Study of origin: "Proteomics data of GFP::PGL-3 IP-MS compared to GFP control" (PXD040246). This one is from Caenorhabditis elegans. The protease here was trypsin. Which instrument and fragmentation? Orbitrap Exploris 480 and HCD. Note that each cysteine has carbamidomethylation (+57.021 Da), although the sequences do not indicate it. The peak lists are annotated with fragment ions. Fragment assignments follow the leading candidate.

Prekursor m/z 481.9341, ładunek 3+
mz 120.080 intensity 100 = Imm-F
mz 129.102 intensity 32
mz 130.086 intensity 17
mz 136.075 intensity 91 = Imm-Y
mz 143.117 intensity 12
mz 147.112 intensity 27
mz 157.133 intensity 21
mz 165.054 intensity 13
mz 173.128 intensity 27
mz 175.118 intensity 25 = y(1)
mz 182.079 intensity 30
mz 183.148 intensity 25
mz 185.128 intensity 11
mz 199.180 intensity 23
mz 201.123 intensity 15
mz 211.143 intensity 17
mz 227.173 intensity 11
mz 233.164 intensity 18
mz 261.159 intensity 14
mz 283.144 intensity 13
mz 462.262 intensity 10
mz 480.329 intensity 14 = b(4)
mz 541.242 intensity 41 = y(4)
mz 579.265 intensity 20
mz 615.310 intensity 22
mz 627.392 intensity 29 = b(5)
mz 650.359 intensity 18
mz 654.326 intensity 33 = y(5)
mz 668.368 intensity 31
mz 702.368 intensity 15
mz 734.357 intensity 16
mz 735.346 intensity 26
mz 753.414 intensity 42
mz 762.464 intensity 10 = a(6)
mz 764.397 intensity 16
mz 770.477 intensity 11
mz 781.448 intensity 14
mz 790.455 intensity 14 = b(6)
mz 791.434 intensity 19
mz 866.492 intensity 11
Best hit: RPLLFYINHDR
Estimated confidence: very high
Modifications: none
Precursor mass error: +1.5 ppm